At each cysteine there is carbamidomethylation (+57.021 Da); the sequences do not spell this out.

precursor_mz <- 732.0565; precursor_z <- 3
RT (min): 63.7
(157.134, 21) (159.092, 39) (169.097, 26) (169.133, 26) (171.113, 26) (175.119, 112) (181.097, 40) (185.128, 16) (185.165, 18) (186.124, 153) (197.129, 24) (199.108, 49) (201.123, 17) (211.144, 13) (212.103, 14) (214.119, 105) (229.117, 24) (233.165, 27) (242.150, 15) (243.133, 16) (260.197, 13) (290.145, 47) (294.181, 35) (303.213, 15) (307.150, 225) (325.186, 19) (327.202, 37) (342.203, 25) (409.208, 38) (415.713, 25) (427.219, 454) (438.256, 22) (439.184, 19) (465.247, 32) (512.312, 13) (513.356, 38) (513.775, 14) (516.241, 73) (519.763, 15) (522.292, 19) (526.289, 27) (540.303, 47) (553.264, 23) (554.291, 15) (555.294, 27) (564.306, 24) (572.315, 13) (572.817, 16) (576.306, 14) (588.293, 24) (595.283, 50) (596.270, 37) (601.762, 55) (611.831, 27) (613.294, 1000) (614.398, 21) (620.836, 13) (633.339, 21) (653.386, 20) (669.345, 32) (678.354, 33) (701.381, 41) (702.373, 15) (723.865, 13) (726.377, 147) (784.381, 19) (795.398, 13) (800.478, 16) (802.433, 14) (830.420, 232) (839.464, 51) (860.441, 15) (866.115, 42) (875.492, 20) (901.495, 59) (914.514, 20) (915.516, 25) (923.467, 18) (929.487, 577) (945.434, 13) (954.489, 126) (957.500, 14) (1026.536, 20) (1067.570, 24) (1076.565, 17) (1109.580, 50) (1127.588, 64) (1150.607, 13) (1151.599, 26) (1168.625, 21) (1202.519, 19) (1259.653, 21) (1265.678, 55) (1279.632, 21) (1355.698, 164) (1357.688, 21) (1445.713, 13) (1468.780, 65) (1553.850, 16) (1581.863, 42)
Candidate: RGICTLEVPTIDLIPPEDR
How sure: 0.99
Other contenders: none found
Modified residues: only the fixed ones
Share of listed intensity explained: 77%
Observed mass: 2193.148 Da
Order taken from the database: R1-T5, P16-E17
Peak labels: [(169.133, "int(VP-CO)"), (171.113, "int(GI)"), (175.119, "y1+"), (181.097, "int(PT-H2O)"), (197.129, "int(VP)"), (199.108, "int(PT)"), (201.123, "int(EV-CO)"), (211.144, "int(IP)"), (229.117, "int(EV)"), (243.133, "int(LE)"), (290.145, "y2+"), (307.150, "y5++"), (342.203, "int(LEV)"), (415.713, "b7++"), (427.219, "int(EVPT)"), (439.184, "int(PPED)"), (465.247, "b8++"), (513.775, "b9++"), (516.241, "y4+"), (540.303, "int(PTIDL)"), (555.294, "b10-H2O++"), (576.306, "y10-NH3++"), (588.293, "b5+"), (595.283, "y5-H2O+"), (596.270, "y5-NH3+"), (611.831, "b11-H2O++"), (613.294, "y5+"), (620.836, "b11++"), (633.339, "y11++"), (653.386, "int(PTIDLI)"), (669.345, "b12-H2O++"), (678.354, "b12++"), (701.381, "b6+"), (726.377, "y6+"), (830.420, "b7+"), (839.464, "y7+"), (901.495, "a8+"), (929.487, "b8+"), (954.489, "y8+"), (1026.536, "b9+"), (1067.570, "y9+"), (1109.580, "b10-H2O+"), (1127.588, "b10+"), (1150.607, "y10-H2O+"), (1151.599, "y10-NH3+"), (1168.625, "y10+"), (1265.678, "y11+"), (1355.698, "b12+"), (1468.780, "b13+"), (1581.863, "b14+")]

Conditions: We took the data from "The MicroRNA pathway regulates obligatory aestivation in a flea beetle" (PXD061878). The biological source of the sample is Psylliodes chrysocephalus. Sample conditions: material: whole body, adult females (pool of 4). Protease used: trypsin. Precursors were fragmented using HCD; instrument: Q Exactive.